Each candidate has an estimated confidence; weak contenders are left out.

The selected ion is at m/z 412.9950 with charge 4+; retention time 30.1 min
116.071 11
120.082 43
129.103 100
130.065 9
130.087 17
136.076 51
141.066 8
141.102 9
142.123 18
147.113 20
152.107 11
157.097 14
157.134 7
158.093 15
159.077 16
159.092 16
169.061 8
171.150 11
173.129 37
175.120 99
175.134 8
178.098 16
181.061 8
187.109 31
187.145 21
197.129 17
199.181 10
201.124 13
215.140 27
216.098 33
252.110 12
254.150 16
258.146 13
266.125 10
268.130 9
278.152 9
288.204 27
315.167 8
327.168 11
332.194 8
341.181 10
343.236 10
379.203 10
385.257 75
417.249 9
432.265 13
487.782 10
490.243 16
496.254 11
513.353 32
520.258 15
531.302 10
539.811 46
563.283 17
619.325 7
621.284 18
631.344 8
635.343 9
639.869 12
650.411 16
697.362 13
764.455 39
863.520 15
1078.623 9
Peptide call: LTGVSISQVNHKPLR
Estimated confidence: very high, 99%
Modified residues: none | Precursor mass error: +5.4 ppm | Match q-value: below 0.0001 | Protein match: Flotillin-1 (FLOT1, O75955) | Organism: Homo sapiens | Stretches of unproven order: L1-T2, G3-V4, S5-I6, S7-Q8
Fragment assignments:
116.071 11 ?
120.082 43 ?
129.103 100 int. GV-28
130.065 9 ?
130.087 17 ?
136.076 51 ?
141.066 8 int. TG-18
141.102 9 ?
142.123 18 ?
147.113 20 ?
152.107 11 ?
157.097 14 int. GV
157.134 7 ?
158.093 15 y1-17
159.077 16 int. TG
159.092 16 ?
169.061 8 ?
171.150 11 ?
173.129 37 int. SI-28
175.120 99 y1
175.134 8 ?
178.098 16 ?
181.061 8 ?
187.109 31 int. VS
187.145 21 a2
197.129 17 b2-18
199.181 10 ?
201.124 13 int. SI
215.140 27 b2
216.098 33 int. SQ
252.110 12 int. NH
254.150 16 b3-18
258.146 13 int. TGV
266.125 10 ?
268.130 9 ?
278.152 9 ?
288.204 27 y2
315.167 8 int. SQV
327.168 11 ?
332.194 8 ?
341.181 10 ?
343.236 10 ?
379.203 10 ?
385.257 75 y3
417.249 9 ?
432.265 13 y7^2+
487.782 10 y8-17^2+
490.243 16 ?
496.254 11 ?
513.353 32 y4
520.258 15 ?
531.302 10 y9-17^2+
539.811 46 y9^2+
563.283 17 ?
619.325 7 ?
621.284 18 ?
631.344 8 ?
635.343 9 ?
639.869 12 y11^2+
650.411 16 y5
697.362 13 ?
764.455 39 y6
863.520 15 y7
1078.623 9 y9

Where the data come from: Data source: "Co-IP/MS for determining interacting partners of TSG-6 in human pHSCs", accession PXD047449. Sampled organism(s): Homo sapiens. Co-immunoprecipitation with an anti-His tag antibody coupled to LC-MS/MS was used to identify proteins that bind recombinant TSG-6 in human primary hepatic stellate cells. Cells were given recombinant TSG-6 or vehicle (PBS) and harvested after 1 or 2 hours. Sample conditions: material: primary hepatic stellate cells; treatment: vehicle (PBS); time: 1 h; extract: anti-His tag co-immunoprecipitation. Proteolytic enzyme: trypsin. Instrument: Orbitrap Fusion, HCD.